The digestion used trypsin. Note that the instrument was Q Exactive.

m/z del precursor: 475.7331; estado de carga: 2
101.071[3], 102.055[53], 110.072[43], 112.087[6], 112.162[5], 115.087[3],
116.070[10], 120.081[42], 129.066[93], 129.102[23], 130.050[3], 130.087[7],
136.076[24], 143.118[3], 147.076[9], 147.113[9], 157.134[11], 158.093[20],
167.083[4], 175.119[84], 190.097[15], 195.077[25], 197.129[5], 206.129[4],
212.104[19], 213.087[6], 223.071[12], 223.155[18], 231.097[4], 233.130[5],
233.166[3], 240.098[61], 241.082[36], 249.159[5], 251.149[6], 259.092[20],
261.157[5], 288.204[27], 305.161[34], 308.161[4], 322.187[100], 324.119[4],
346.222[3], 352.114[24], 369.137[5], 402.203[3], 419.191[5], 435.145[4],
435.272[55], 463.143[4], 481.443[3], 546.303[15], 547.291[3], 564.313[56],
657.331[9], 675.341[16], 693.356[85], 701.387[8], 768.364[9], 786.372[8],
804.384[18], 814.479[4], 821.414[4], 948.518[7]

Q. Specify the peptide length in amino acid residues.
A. Length: 7 residues.

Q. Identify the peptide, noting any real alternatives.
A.
1) EQEEIFR (very strong)

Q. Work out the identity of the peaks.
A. 175.119 (y1+), 322.187 (y2+), 435.272 (y3+), 564.313 (y4+), 693.356 (y5+), 821.414 (y6+), 158.093 (y1-NH3+), 305.161 (y2-NH3+), 546.303 (y4-H2O+), 547.291 (y4-NH3+), 675.341 (y5-H2O+), 804.384 (y6-NH3+), 402.203 (y6-H2O++), 240.098 (b2-H2O+), 241.082 (b2-NH3+), 369.137 (b3-H2O+), 102.055 (a1+), 231.097 (internal-EE-CO), 259.092 (internal-EE), 101.071 (immonium Q), 112.087 (immonium R-NH3), 120.081 (immonium F)

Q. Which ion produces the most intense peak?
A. Ion y2+ is the peak at m/z 322.187: the last 2 residues (FR), charge 1+.

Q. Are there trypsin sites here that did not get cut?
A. No missed sites.